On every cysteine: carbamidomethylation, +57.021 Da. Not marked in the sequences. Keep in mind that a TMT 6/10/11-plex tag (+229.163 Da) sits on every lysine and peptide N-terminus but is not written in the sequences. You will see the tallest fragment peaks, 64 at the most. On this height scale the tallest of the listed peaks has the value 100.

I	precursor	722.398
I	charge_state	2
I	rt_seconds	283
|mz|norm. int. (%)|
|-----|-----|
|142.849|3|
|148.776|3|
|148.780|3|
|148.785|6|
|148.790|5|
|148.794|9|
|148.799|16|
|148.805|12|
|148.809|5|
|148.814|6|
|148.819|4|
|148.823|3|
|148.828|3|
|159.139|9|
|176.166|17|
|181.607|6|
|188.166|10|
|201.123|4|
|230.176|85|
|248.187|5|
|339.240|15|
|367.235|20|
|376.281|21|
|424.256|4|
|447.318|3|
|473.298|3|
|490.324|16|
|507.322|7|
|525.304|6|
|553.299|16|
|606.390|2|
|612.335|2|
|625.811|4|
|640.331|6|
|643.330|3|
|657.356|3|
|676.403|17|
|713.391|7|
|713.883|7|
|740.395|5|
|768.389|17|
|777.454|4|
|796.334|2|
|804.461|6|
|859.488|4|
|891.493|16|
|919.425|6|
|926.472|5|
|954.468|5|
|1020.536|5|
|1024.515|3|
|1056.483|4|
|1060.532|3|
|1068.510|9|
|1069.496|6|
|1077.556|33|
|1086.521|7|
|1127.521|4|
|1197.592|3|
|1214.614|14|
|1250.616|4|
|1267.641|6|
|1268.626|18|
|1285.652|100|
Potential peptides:
* HGESQWNK [0.99]
Modifications: only the fixed ones
Theoretical neutral mass: 1442.7672 Da
Matched intensity: 37%
Protein: 2,3-bisphosphoglycerate-dependent phosphoglycerate mutase (gpmA, P62709)
Location: 11-18
Protein's organism: Escherichia coli
Observed mass: 1442.781 Da
Annotated peaks: 339.240 is a1, 367.235 is b1, 376.281 is y1, 424.256 is b2, 473.298 is y2-NH3, 490.324 is y2, 525.304 is a3, 553.299 is b3, 612.335 is a4, 640.331 is b4, 676.403 is y3, 713.391 is prec-H2O++, 713.883 is prec-NH3++, 740.395 is a5, 768.389 is b5, 804.461 is y4, 891.493 is y5, 926.472 is a6, 954.468 is b6, 1020.536 is y6, 1060.532 is y7-NH3, 1068.510 is b7, 1077.556 is y7

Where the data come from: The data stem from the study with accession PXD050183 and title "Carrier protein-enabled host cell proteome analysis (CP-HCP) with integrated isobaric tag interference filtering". Sample origin: Escherichia coli. Experimental condition: strain: DH5-alpha; material: cell lysate digest; medium: LB broth. Enzyme used for proteolysis: trypsin. Measured on Orbitrap Fusion (HCD).